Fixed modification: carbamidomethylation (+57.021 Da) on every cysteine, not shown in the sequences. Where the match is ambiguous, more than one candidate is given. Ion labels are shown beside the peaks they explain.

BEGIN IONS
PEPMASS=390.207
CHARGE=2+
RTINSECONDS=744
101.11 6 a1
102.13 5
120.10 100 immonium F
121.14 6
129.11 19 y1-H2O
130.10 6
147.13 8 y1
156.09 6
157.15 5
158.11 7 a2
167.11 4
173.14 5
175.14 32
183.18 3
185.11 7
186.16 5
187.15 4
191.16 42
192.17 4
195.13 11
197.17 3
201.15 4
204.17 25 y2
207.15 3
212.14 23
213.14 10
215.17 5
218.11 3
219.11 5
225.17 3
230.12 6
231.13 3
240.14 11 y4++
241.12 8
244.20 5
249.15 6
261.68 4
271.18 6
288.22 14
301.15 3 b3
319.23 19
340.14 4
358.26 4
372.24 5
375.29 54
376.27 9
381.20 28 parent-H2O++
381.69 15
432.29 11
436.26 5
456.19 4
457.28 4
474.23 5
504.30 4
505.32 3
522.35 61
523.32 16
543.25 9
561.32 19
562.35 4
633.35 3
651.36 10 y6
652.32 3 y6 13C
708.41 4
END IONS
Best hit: KGDFQGK 60%; AVSM(+15.99)ISR 10%

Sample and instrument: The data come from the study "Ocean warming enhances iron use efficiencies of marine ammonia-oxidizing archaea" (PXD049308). The material is from Nitrosopumilus maritimus SCM1. Experimental condition: strain: SCM1; material: whole cells; medium: trace metal clean medium with 1 mM ammonia. Digestion was done with trypsin. Source instrument: Orbitrap Fusion. Expect fragment mass errors of up to 0.5 m/z.